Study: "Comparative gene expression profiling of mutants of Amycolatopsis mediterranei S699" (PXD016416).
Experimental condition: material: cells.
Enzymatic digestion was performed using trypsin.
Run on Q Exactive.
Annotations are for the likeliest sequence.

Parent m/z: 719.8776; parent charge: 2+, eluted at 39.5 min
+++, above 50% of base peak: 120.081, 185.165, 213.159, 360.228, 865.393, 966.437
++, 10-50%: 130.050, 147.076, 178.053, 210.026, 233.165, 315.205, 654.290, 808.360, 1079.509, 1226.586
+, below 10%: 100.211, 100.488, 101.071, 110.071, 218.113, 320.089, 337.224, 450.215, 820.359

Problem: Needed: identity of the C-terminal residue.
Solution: Glutamine (Q).

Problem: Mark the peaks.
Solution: imm. Q = 101.071; imm. H = 110.071; imm. F = 120.081; y1-NH3 = 130.050; y1 = 147.076; a2 = 185.165; b2 = 213.159; y2 = 218.113; b3 = 360.228; y7 = 654.290; y9 = 808.360; y10 = 865.393; y11 = 966.437; y12 = 1079.509; y13 = 1226.586

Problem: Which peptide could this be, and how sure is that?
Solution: LVFLTGPGHGGQGAQ, probability 0.99